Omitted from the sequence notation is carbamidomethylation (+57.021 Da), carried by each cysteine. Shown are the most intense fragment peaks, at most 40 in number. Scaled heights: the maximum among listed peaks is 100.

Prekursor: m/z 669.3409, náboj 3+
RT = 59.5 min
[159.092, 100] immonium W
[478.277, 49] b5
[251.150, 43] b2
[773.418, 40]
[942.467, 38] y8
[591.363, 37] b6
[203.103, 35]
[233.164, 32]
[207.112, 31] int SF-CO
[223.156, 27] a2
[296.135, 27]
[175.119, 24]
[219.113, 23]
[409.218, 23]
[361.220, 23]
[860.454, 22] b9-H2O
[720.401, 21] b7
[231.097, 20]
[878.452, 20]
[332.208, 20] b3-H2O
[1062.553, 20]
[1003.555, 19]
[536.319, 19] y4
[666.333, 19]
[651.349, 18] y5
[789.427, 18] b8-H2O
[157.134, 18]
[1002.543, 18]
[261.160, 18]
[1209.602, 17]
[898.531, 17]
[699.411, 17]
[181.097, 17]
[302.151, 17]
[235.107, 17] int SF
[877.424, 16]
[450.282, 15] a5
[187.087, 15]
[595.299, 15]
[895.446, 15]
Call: HLVGAIESAWGSFDNFKK
Reliability: very likely
Could also be: none in contention
Modifications: none
Molecular formula: C93H136N24O26
Theoretical neutral mass: 2005.0058 Da
Mass error: -2.4 ppm
Share of listed intensity explained: 48%
Cleavages seen: 7 of 17
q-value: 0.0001
Stretches of unproven order: H1-L2, V3-A5, S8-W10, G11-F13, N15-K18

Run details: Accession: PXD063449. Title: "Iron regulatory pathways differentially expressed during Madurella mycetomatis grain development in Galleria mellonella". In terms of species, the sample is from Madurella mycetomatis. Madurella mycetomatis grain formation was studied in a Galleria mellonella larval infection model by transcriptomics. The digestion used trypsin. Fragmentation by HCD; spectra measured on Q Exactive.